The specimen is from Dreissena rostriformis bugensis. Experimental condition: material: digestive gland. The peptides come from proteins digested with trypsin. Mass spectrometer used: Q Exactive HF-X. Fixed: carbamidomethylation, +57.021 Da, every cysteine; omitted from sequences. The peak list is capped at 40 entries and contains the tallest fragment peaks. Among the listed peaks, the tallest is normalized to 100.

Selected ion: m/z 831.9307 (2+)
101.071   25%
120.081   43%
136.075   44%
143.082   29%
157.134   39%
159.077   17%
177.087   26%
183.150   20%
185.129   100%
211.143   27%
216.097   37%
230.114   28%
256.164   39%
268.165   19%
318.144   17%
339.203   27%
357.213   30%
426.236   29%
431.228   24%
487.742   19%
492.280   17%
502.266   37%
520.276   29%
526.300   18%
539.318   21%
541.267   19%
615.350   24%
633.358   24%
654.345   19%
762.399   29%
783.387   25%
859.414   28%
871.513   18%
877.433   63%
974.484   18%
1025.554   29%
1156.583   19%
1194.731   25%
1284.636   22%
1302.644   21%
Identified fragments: 177.09 y2+ | 185.13 b2+ | 256.16 b3+ | 357.21 b4+ | 520.28 b5+ | 633.36 b6+ | 762.40 b7+ | 877.43 b8+ | 974.48 b9+ | 1302.64 b12+ | 159.08 y2-H2O+ | 230.11 y3-H2O+ | 339.20 b4-H2O+ | 502.27 b5-H2O+ | 615.35 b6-H2O+ | 859.41 b8-H2O+ | 1156.58 b11-H2O+ | 1284.64 b12-H2O+ | 157.13 a2+ | 492.28 a5+ | 143.08 internal-AA | 183.15 internal-PL-CO | 211.14 internal-PL | 216.10 internal-SQ | 426.24 internal-PLSQ | 539.32 internal-PLSQI | 101.07 imm(Q) | 136.08 imm(Y)
Interpretation: ALATYLEDPLSQIAAS (prob. 0.99)
PTMs: none
Calculated mass: 1661.8512 Da
Bonds covered: 10 of 15